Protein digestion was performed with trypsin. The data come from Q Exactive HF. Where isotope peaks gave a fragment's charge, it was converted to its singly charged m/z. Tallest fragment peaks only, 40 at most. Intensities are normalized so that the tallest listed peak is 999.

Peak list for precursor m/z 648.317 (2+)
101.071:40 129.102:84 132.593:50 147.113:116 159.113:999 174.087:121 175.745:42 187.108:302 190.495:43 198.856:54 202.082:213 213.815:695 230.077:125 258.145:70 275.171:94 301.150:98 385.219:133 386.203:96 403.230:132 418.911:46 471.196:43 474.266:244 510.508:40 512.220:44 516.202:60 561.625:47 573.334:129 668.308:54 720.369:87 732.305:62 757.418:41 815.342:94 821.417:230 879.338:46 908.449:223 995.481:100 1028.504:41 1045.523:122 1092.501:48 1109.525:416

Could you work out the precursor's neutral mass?
Multiplying (m/z − 1.00728) by 2 gives a neutral mass of 1294.619 Da.

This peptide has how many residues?
12 residues long.

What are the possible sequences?
SVNSSTM(+15.99)VAQQK [0.99]

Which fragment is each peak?
imm(Q) 101.071, y1-H2O 129.102, y1 147.113, a2 159.113, internal-NS-CO 174.087, b2 187.108, internal-NS 202.082, y2-NH3 258.145, y2 275.171, b3 301.150, y3-H2O 385.219, y3-NH3 386.203, y3 403.230, y4 474.266, y5 573.334, y6 720.369, y7-CH4SO 757.418, y7 821.417, y8 908.449, y9 995.481, y10-CH4SO 1045.523, y10-NH3 1092.501, y10 1109.525

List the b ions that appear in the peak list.
b2 and b3.

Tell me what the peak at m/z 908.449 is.
Peak m/z 908.449 -> y8: the last 8 residues (STMVAQQK), charge 1+.

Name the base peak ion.
It is a2 at m/z 159.113: the first 2 residues (SV), charge 1+, minus CO.